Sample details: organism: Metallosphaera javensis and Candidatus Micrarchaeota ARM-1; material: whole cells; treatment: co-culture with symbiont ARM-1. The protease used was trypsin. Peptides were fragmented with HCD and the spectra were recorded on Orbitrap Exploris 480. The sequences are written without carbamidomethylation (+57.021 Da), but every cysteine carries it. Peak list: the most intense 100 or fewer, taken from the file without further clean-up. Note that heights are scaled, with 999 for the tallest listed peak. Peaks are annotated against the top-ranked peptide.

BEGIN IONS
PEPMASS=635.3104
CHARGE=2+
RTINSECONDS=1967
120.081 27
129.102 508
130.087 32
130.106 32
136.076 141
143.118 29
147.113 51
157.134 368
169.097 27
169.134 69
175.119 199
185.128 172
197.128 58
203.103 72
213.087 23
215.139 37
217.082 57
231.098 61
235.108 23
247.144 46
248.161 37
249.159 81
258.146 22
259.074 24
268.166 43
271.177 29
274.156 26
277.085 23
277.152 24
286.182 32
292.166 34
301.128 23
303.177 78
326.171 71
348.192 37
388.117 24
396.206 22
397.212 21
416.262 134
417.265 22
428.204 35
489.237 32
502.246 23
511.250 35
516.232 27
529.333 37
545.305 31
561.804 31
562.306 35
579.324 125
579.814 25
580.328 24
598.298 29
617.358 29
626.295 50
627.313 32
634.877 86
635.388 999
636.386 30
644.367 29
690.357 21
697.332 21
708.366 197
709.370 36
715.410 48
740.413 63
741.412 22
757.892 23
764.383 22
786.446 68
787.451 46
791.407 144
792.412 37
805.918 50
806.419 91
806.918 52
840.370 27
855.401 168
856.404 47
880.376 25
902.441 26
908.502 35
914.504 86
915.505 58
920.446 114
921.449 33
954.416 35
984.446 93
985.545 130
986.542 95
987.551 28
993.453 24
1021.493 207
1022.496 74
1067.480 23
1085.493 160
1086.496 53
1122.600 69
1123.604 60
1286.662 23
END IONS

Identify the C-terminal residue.
It is arginine (R).

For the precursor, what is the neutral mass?
1268.606 Da. Working: subtract the proton mass 1.00728 from the m/z, then multiply by 2.

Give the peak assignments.
y1 +R 175.119; y2 +Q 303.177; y3 +L 416.262; y4 +Y 579.324; y5 +E 708.366; y6 +M[+15.9949] 855.401; y6(2+) 428.204; y7 +E 984.446; y8 +T 1085.493; b2 +AL 185.128; y5-H2O 690.357; y6-CH4SO 791.407; y6-CH4SO(2+) 396.206; y7-CH4SO 920.446; y8-CH4SO 1021.493; y8-H2O 1067.480; b3-H2O 268.166; a2 157.134; imm(Y) 136.076; y3 iso1 417.265; y4 iso1 580.328; y5 iso1 709.370; y6-CH4SO iso1 792.412; y6 iso1 856.404; y7-CH4SO iso1 921.449; y8-CH4SO iso1 1022.496; y8 iso1 1086.496

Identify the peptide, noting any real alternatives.
ALTEM[+15.9949]EYLQR (99%)

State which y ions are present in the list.
y1, y2, y3, y4, y5, y6, y7 and y8.

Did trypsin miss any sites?
Zero missed sites.

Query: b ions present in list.
b2.

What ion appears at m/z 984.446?
What appears at m/z 984.446 is y7, namely the last 7 residues (EMEYLQR), charge 1+.